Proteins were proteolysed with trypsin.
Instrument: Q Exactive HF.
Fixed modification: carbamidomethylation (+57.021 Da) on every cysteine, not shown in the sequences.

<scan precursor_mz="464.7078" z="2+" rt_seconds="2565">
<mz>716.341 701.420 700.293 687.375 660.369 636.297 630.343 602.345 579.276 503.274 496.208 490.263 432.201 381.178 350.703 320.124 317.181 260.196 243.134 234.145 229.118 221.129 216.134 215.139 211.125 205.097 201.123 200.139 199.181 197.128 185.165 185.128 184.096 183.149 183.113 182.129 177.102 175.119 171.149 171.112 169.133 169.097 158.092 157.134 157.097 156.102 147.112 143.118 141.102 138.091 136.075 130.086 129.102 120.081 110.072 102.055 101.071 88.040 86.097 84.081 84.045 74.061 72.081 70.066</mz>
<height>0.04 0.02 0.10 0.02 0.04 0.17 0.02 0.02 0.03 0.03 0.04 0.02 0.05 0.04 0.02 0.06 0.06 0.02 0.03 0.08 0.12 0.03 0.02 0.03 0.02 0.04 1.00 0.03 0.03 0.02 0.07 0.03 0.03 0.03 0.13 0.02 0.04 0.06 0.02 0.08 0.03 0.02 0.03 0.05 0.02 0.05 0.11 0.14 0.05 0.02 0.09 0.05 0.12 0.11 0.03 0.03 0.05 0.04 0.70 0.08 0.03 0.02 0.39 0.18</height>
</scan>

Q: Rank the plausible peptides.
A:
1) DLGFDM[Oxidation]SK (99%)

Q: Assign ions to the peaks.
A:
imm. K-NH3	84.081
imm. L/I	86.097
a1	88.040
imm. F	120.081
y1-H2O	129.102
y1-NH3	130.086
int(LG-CO)	143.118
y1	147.112
int(LG)	171.112
int(GF-CO)	177.102
a2	201.123
int(GF)	205.097
y2-H2O	216.134
b2	229.118
y2	234.145
y3-CH4SO	317.181
int(GFD)	320.124
y3	381.178
y4-CH4SO	432.201
y4	496.208
y5-CH4SO	579.276
y6-CH4SO	636.297
y6	700.293